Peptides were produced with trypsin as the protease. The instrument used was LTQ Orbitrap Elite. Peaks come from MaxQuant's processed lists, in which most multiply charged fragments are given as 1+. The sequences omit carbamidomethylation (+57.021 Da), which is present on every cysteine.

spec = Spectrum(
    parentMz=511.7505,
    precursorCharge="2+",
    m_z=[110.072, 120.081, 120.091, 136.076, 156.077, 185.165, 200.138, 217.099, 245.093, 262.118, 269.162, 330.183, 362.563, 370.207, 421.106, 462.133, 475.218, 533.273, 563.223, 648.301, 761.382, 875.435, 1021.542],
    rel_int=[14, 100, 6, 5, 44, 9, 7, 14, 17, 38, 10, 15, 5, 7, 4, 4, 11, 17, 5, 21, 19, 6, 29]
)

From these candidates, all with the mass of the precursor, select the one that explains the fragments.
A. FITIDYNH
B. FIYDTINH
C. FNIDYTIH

Candidate C, FNIDYTIH. b and y ions matched to peaks: 2 for A, 2 for B and 8 for C.

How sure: 0.99
Marked peaks: 156.08 -> y1, 269.16 -> y2, 370.21 -> y3, 533.27 -> y4, 648.30 -> y5, 761.38 -> y6, 875.44 -> y7, 262.12 -> b2, 245.09 -> b2-NH3, 110.07 -> immonium H, 120.08 -> immonium F, 136.08 -> immonium Y